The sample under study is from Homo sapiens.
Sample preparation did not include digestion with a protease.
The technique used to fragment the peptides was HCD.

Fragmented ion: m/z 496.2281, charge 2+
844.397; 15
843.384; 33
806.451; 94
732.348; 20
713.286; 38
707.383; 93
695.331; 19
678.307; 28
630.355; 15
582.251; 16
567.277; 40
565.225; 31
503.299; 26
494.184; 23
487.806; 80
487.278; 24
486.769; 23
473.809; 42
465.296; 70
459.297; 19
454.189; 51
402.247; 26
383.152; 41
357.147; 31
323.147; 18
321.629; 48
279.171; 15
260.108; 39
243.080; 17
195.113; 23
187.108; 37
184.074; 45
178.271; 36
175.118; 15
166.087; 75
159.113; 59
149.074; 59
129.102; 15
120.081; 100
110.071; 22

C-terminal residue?
Phenylalanine (F)

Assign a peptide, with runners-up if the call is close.
  MQMNHALF: 0.99

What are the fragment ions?
110.071: immonium H | 120.081: immonium F | 166.087: y1 | 243.080: b2-17 | 260.108: b2 | 279.171: y2 | 321.629: b5^2+ | 323.147: int NHA | 357.147: b6^2+ | 383.152: int MNH | 454.189: int MNHA | 713.286: b6 | 732.348: y6 | 843.384: y7-17

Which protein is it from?
1-phosphatidylinositol 4,5-bisphosphate phosphodiesterase gamma-2 (PLCG2, P16885), residues 1021 to 1028.

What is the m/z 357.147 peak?
m/z 357.147 is b6^2+: the first 6 residues (MQMNHA), charge 2+.

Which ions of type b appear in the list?
b2, b5 and b6.

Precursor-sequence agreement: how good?
Error in ppm: +0.1 (calculated m/z 496.2280).